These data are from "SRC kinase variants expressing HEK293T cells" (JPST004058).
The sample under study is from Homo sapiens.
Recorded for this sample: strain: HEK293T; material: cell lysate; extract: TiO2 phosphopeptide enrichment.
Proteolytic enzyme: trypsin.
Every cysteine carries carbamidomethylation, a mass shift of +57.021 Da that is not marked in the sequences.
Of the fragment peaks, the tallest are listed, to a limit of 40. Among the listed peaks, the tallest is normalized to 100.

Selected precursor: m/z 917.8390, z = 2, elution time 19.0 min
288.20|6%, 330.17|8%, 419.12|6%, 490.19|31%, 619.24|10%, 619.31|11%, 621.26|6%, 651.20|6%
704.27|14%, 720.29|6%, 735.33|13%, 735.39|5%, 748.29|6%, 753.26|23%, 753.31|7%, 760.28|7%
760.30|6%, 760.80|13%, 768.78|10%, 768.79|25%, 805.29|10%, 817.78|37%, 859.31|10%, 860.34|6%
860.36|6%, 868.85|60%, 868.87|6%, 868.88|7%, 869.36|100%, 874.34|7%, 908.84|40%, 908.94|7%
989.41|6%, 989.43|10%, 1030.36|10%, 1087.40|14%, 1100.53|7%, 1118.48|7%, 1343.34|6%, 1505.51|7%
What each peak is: 288.20 [y2], 330.17 [b3], 419.12 [ECE internal], 490.19 [b4], 619.24 [b5], 619.31 [y5], 704.27 [y12-H3PO4 2+], 720.29 [a6], 748.29 [b6], 753.26 [y12 2+], 768.79 [y13-H3PO4 2+], 805.29 [b7], 817.78 [y13 2+], 868.85 [parent-H3PO4 2+], 869.36 [parent-H3PO4 2+ isotope], 874.34 [b8-H3PO4], 908.84 [parent-H2O 2+], 989.41 [y9-H3PO4], 1030.36 [y8], 1087.40 [y9], 1118.48 [y10-H3PO4], 1505.51 [y12]
Proposed sequence: TVECEEGS[Phospho]EDDESLR, probability 0.80 / TVECEEGSEDDES[Phospho]LR, probability 0.15
Protein match: Cleavage and polyadenylation specificity factor subunit 3 (CPSF3, Q9UKF6) | Organism: Homo sapiens | Neutral mass: 1833.663 Da